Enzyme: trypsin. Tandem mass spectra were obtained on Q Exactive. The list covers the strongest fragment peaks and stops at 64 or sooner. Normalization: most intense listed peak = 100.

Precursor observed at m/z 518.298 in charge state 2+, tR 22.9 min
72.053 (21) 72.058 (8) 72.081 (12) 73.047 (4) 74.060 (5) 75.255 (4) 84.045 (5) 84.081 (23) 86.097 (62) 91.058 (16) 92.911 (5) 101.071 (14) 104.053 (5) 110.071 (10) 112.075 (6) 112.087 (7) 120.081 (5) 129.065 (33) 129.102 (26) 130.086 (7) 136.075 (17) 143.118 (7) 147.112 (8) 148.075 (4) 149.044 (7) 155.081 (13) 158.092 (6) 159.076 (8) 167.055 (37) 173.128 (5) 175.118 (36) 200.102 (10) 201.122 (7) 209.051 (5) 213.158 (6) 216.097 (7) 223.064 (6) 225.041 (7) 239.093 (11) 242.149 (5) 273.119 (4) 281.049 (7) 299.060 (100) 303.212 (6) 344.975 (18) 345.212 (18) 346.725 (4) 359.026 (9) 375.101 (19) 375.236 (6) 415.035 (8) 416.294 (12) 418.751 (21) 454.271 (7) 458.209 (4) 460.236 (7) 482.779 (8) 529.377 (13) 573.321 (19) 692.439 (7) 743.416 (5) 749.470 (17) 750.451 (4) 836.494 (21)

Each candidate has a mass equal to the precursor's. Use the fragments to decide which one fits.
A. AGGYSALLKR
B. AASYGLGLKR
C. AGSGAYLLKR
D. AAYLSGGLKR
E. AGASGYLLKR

E; AGASGYLLKR.

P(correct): 99%
Fragment matches:
86.097 imm L/I
175.118 y1
129.065 b2
84.081 imm K-NH3
418.751 y7²⁺
836.494 y7
749.470 y6
136.075 imm Y
101.071 a2
529.377 y4
416.294 y3
200.102 b3
482.779 y9²⁺
454.271 y8²⁺
692.439 y5
112.087 imm R-NH3
216.097 int(GAS)
375.236 y6²⁺
303.212 y2
158.092 y1-NH3
346.725 y5²⁺
273.119 int(GASG)